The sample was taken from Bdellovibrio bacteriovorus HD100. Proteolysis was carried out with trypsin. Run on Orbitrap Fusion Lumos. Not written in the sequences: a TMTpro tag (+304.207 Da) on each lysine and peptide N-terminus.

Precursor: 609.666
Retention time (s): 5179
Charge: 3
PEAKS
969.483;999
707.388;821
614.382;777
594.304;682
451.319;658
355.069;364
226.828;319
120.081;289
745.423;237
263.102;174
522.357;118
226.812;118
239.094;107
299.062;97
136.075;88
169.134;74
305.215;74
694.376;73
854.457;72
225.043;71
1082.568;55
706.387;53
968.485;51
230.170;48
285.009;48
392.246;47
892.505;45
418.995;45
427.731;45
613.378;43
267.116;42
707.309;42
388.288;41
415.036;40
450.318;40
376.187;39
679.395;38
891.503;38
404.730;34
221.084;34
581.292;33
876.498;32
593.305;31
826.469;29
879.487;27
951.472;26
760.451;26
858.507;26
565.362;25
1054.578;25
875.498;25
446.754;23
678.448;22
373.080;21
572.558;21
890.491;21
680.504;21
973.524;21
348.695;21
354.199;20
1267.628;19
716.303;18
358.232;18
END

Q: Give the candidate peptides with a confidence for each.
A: SSDLFDLMYK
Confidence in the match: 99%

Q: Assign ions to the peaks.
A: 120.081 = Imm-F; 136.075 = Imm-Y; 263.102 = internal FD; 305.215 = tag ion; 376.187 = internal DLF; 392.246 = b1+; 451.319 = y1+; 594.304 = b3+; 614.382 = y2+; 679.395 = a4+; 707.388 = b4+; 745.423 = y3+; 854.457 = b5+; 858.507 = y4+; 951.472 = b6-H2O+; 969.483 = b6+; 973.524 = y5+; 1054.578 = a7+; 1082.568 = b7+